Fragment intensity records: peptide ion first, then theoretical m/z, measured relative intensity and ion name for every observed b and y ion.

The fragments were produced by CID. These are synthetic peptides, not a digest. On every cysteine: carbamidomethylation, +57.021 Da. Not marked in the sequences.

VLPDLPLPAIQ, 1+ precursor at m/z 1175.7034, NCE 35
    425.239 (0.09) <b4>
    428.250 (0.21) <y4>
    538.324 (0.12) <b5>
    635.376 (0.12) <b6>
    638.387 (0.49) <y6>
    748.460 (0.53) <b7>
    751.471 (0.13) <y7>
    845.513 (0.02) <b8>
    866.498 (0.04) <y8>
    916.550 (0.30) <b9>
    1029.634 (1.00) <b10>
    1076.635 (0.02) <y10>

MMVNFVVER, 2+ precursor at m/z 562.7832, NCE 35
    175.119 (0.04) <y1>
    263.088 (0.36) <b2>
    304.162 (0.12) <y2>
    362.157 (0.16) <b3>
    403.230 (0.64) <y3>
    431.743 (0.06) <y7^2+>
    476.200 (0.10) <b4>
    497.263 (0.08) <y8^2+>
    502.298 (0.40) <y4>
    623.268 (0.15) <b5>
    649.367 (0.30) <y5>
    722.336 (0.19) <b6>
    763.410 (0.68) <y6>
    821.405 (0.06) <b7>
    862.478 (1.00) <y7>
    950.447 (0.04) <b8>
    993.519 (0.11) <y8>

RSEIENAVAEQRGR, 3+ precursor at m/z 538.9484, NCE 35
    175.119 (0.05) <y1>
    232.140 (0.11) <y2>
    244.140 (0.05) <b2>
    258.654 (0.52) <y4^2+>
    308.158 (0.04) <b5^2+>
    323.175 (0.02) <y5^2+>
    358.694 (0.07) <y6^2+>
    365.180 (0.03) <b6^2+>
    373.183 (0.13) <b3>
    388.242 (0.02) <y3>
    400.698 (0.18) <b7^2+>
    408.228 (0.07) <y7^2+>
    443.746 (0.08) <y8^2+>
    450.233 (0.02) <b8^2+>
    485.751 (0.03) <b9^2+>
    486.267 (0.16) <b4>
    500.768 (0.44) <y9^2+>
    516.300 (0.07) <y4>
    565.289 (0.06) <y10^2+>
    614.302 (0.02) <b11^2+>
    615.310 (0.32) <b5>
    621.831 (0.51) <y11^2+>
    645.343 (0.06) <y5>
    686.352 (0.21) <y12^2+>
    692.352 (0.18) <b12^2+>
    716.380 (0.16) <y6>
    720.863 (0.31) <b13^2+>
    729.353 (1.00) <b6>
    800.390 (0.51) <b7>
    815.448 (0.02) <y7>
    899.458 (0.09) <b8>
    970.495 (0.05) <b9>
    1099.538 (0.23) <b10>

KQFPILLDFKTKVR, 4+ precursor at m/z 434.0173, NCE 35
    251.145 (0.04) <b4^2+>
    307.687 (0.03) <b5^2+>
    336.206 (0.15) <y8^3+>
    364.229 (0.05) <b6^2+>
    373.901 (0.25) <y9^3+>
    389.750 (0.13) <y6^2+>
    404.229 (0.07) <b3>
    420.771 (0.03) <b7^2+>
    447.264 (0.29) <y7^2+>
    501.282 (0.17) <b4>
    503.330 (0.52) <y4>
    535.656 (0.04) <y13^3+>
    551.818 (0.02) <b9^2+>
    560.348 (1.00) <y9^2+>
    614.366 (0.22) <b5>
    616.890 (0.02) <y10^2+>
    665.416 (0.01) <y11^2+>
    727.450 (0.07) <b6>

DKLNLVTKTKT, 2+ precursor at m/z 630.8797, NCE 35
    244.129 (0.03) <b2>
    248.160 (0.02) <y2>
    339.213 (0.05) <y6^2+>
    349.208 (0.02) <y3>
    357.213 (0.06) <b3>
    471.256 (0.05) <b4>
    477.303 (0.03) <y4>
    507.303 (0.03) <b9^2+>
    509.319 (0.02) <y9^2+>
    571.351 (1.00) <b10^2+>
    573.366 (0.31) <y10^2+>
    578.351 (0.13) <y5>
    584.340 (0.05) <b5>
    677.419 (0.09) <y6>
    683.409 (0.09) <b6>
    784.456 (0.04) <b7>
    790.503 (0.08) <y7>
    904.546 (0.12) <y8>
    912.551 (0.10) <b8>
    1013.599 (0.08) <b9>
    1017.630 (0.10) <y9>

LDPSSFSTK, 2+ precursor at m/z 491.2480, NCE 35
    229.118 (0.14) <b2>
    377.193 (1.00) <y7^2+>
    434.706 (0.02) <y8^2+>
    482.261 (0.04) <y4>
    753.378 (0.34) <y7>

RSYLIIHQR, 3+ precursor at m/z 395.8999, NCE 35
    175.119 (0.06) <y1>
    220.622 (0.33) <y3^2+>
    277.164 (0.32) <y4^2+>
    303.178 (0.31) <y2>
    317.190 (0.02) <b5^2+>
    333.706 (0.09) <y5^2+>
    373.732 (0.03) <b6^2+>
    390.248 (0.15) <y6^2+>
    407.204 (0.11) <b3>
    440.236 (1.00) <y3>
    442.261 (0.10) <b7^2+>
    471.780 (0.02) <y7^2+>
    506.290 (0.05) <b8^2+>
    515.296 (0.06) <y8^2+>
    520.288 (0.63) <b4>
    553.320 (0.53) <y4>
    633.372 (0.67) <b5>
    666.405 (0.07) <y5>
    746.456 (0.15) <b6>

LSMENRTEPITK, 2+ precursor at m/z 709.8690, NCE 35
    248.160 (0.18) <y2>
    361.245 (0.02) <y3>
    458.297 (0.50) <y4>
    461.206 (0.01) <b4>
    479.769 (0.11) <y8^2+>
    481.224 (0.03) <b8^2+>
    529.750 (0.07) <b9^2+>
    544.291 (0.03) <y9^2+>
    586.292 (0.04) <b10^2+>
    587.340 (0.03) <y5>
    609.811 (0.16) <y10^2+>
    636.816 (0.09) <b11^2+>
    653.327 (0.15) <y11^2+>
    688.388 (0.12) <y6>
    731.350 (0.05) <b6>
    832.398 (0.06) <b7>
    844.489 (0.03) <y7>
    958.532 (0.11) <y8>
    961.441 (1.00) <b8>
    1058.494 (0.04) <b9>
    1087.574 (0.05) <y9>
    1171.578 (0.56) <b10>
    1218.615 (0.03) <y10>
    1272.625 (0.19) <b11>

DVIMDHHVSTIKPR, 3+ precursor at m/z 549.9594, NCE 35
    175.119 (0.03) <y1>
    215.103 (0.10) <b2>
    272.172 (0.02) <y2>
    328.187 (0.07) <b3>
    351.219 (0.03) <y6^2+>
    400.267 (0.08) <y3>
    400.753 (0.03) <y7^2+>
    424.690 (0.03) <b7^2+>
    459.227 (0.03) <b4>
    469.283 (0.05) <y8^2+>
    474.224 (0.04) <b8^2+>
    513.351 (0.04) <y4>
    517.740 (0.07) <b9^2+>
    537.812 (0.60) <y9^2+>
    568.264 (0.02) <b10^2+>
    574.254 (0.02) <b5>
    595.325 (0.20) <y10^2+>
    614.398 (0.06) <y5>
    624.806 (0.02) <b11^2+>
    660.846 (0.81) <y11^2+>
    688.853 (0.02) <b12^2+>
    701.430 (0.12) <y6>
    711.313 (0.01) <b6>
    717.388 (1.00) <y12^2+>
    737.380 (0.02) <b13^2+>
    800.499 (0.03) <y7>
    848.372 (0.05) <b7>
    937.558 (0.01) <y8>
    947.440 (0.01) <b8>

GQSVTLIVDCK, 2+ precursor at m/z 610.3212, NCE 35
    186.087 (0.11) <b2>
    273.119 (0.08) <b3>
    307.143 (0.36) <y2>
    372.188 (0.08) <b4>
    422.170 (0.71) <y3>
    473.235 (0.06) <b5>
    474.265 (0.02) <y8^2+>
    517.781 (0.05) <y9^2+>
    521.239 (0.85) <y4>
    581.810 (0.10) <y10^2+>
    586.320 (0.21) <b6>
    634.323 (0.60) <y5>
    699.404 (0.27) <b7>
    747.407 (0.35) <y6>
    798.472 (0.34) <b8>
    848.455 (1.00) <y7>
    913.499 (0.23) <b9>
    947.523 (0.33) <y8>
    1034.555 (0.76) <y9>
    1073.530 (0.05) <b10>

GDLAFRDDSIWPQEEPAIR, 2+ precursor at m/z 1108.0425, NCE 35
    456.293 (0.09) <y4>
    585.336 (0.04) <y5>
    660.346 (0.02) <b6>
    775.373 (0.06) <b7>
    890.400 (0.22) <b8>
    929.958 (0.01) <y15^2+>
    939.489 (0.11) <y8>
    965.476 (0.01) <y16^2+>
    977.432 (0.01) <b9>
    1022.018 (1.00) <y17^2+>
    1090.516 (0.07) <b10>
    1125.569 (0.05) <y9>
    1238.653 (0.02) <y10>
    1276.596 (0.06) <b11>
    1325.685 (0.28) <y11>
    1440.712 (0.07) <y12>
    1555.739 (0.02) <y13>
    1630.750 (0.06) <b14>
    1759.792 (0.09) <b15>

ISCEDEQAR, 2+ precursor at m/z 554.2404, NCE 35
    175.119 (0.02) <y1>
    201.123 (0.05) <b2>
    246.156 (0.05) <y2>
    361.154 (0.02) <b3>
    374.215 (0.07) <y3>
    454.182 (1.00) <y7^2+>
    490.197 (0.05) <b4>
    497.698 (0.31) <y8^2+>
    503.257 (0.11) <y4>
    605.224 (0.06) <b5>
    618.284 (0.20) <y5>
    734.266 (0.02) <b6>
    747.327 (0.25) <y6>
    862.325 (0.03) <b7>
    907.357 (0.30) <y7>
    933.362 (0.03) <b8>
    994.389 (0.16) <y8>

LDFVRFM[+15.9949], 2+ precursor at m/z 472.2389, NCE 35
    166.053 (0.03) <y1>
    229.118 (0.39) <b2>
    313.122 (0.16) <y2>
    358.183 (0.41) <y5^2+>
    376.187 (0.21) <b3>
    415.697 (0.02) <y6^2+>
    568.291 (0.34) <y4>
    631.356 (0.14) <b5>
    715.360 (1.00) <y5>
    778.425 (0.06) <b6>
    830.387 (0.12) <y6>

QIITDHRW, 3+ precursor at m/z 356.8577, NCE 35
    205.097 (0.04) <y1>
    242.150 (0.04) <b2>
    249.632 (0.45) <y3^2+>
    307.146 (0.18) <y4^2+>
    357.670 (0.20) <y5^2+>
    361.198 (0.02) <y2>
    414.212 (1.00) <y6^2+>
    432.738 (0.10) <b7^2+>
    470.754 (0.04) <y7^2+>
    498.257 (0.14) <y3>